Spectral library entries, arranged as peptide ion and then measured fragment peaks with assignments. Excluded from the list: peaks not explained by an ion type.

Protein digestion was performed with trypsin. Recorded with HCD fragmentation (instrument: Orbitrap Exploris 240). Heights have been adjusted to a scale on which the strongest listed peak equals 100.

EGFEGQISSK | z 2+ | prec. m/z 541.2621
101.071 3 Q immonium
102.055 25 a1
120.081 100 F immonium
129.102 7 y1-H2O
130.086 4 y1-NH3
147.113 11 y1
159.077 3 a2
169.061 12 b2-H2O
177.102 7 internal GF-CO
186.087 6 internal GQ
187.072 11 b2
205.097 3 internal GF
234.145 13 y2
249.123 6 internal FE-CO
277.119 15 internal FE
297.120 7 internal EGQ-H2O
299.172 3 internal GQI
315.130 4 internal EGQ
316.130 10 b3-H2O
321.177 40 y3
334.140 7 b3
434.262 16 y4
445.172 6 b4-H2O
448.230 2 y8(2+)
545.294 3 y5-NH3
562.320 5 y5
602.316 5 y6-NH3
619.341 68 y6
630.251 3 b6-H2O
730.374 18 y7-H2O
748.385 36 y7
895.453 7 y8
952.475 6 y9
Conf.: 99%

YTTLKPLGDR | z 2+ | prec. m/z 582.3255
136.076 33 Y immonium
175.119 27 y1
237.123 17 a2
242.187 7 internal LK
247.108 13 b2-H2O
265.119 11 b2
330.145 8 y3-NH3
343.204 6 y6(2+)
348.156 38 b3-H2O
366.166 7 b3
441.264 6 y8-H2O(2+)
450.271 13 y8(2+)
461.238 6 b4-H2O
500.794 19 y9(2+)
557.305 100 y5
573.320 6 p-H2O(2+)
685.400 39 y6
798.484 20 y7
899.532 30 y8
Conf.: 99%

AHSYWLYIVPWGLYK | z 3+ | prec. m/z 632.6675
110.071 10 H immonium
129.102 9 y1-H2O
136.076 90 Y immonium
147.113 7 y1
159.092 10 W immonium
209.104 6 b2
249.160 8 internal LY-CO
277.155 7 internal LY
284.140 8 internal PW
310.177 7 y2
341.161 16 internal PWG
382.211 23 y6(2+)
454.245 17 internal PWGL
459.197 5 b4
461.217 6 b7(2+)
480.282 17 y4
617.311 8 internal PWGLY
645.278 19 b5
666.359 12 y5
730.365 6 a6
740.354 9 b6-H2O
758.362 54 b6
763.414 100 y6
862.484 24 y7
893.432 8 a7
903.416 7 b7-H2O
921.426 50 b7
975.568 10 y8
1034.509 14 b8
Conf.: 99%